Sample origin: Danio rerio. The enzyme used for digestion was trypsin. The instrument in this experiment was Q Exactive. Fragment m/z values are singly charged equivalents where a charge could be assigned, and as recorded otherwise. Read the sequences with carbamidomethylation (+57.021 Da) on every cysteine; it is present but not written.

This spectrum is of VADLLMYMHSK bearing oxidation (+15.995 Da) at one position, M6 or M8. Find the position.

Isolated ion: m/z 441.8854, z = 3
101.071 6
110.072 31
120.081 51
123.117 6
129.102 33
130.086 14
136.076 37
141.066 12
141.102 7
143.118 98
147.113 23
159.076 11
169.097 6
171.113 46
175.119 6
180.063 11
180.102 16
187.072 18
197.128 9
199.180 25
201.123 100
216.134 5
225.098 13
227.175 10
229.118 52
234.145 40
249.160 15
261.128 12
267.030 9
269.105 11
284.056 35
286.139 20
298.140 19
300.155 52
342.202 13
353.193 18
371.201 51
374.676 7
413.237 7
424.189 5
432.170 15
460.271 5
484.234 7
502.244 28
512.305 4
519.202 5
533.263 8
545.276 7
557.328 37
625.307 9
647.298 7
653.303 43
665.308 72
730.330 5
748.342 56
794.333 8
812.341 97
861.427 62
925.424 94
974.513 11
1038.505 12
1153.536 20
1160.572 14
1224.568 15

The ion evidence from y4 at 502.244 and y5 at 665.308 matches a modified M6 and not a modification on M8. The position is M6, as in VADLLM(+15.99)YMHSK.

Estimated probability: 0.99
Matched peaks:
* 147.113 = y1
* 234.145 = y2
* 371.201 = y3
* 502.244 = y4
* 665.308 = y5
* 812.341 = y6
* 925.424 = y7
* 1038.505 = y8
* 1153.536 = y9
* 1224.568 = y10
* 171.113 = b2
* 286.139 = b3
* 512.305 = b5
* 129.102 = y1-H2O
* 130.086 = y1-NH3
* 216.134 = y2-H2O
* 353.193 = y3-H2O
* 484.234 = y4-H2O
* 647.298 = y5-H2O
* 748.342 = y6-CH4SO
* 794.333 = y6-H2O
* 861.427 = y7-CH4SO
* 974.513 = y8-CH4SO
* 1160.572 = y10-CH4SO
* 143.118 = a2
* 159.076 = internal-AD-CO
* 187.072 = internal-AD
* 199.180 = internal-LL-CO
* 201.123 = internal-DL-CO
* 225.098 = internal-HS
* 227.175 = internal-LL
* 229.118 = internal-DL
* 261.128 = internal-LM(+15.99)
* 269.105 = internal-MH
* 300.155 = internal-ADL
* 342.202 = internal-DLL
* 413.237 = internal-ADLL
* 424.189 = internal-LM(+15.99)Y
* 432.170 = internal-YMH
* 519.202 = internal-YMHS
* 110.072 = H immonium
* 136.076 = Y immonium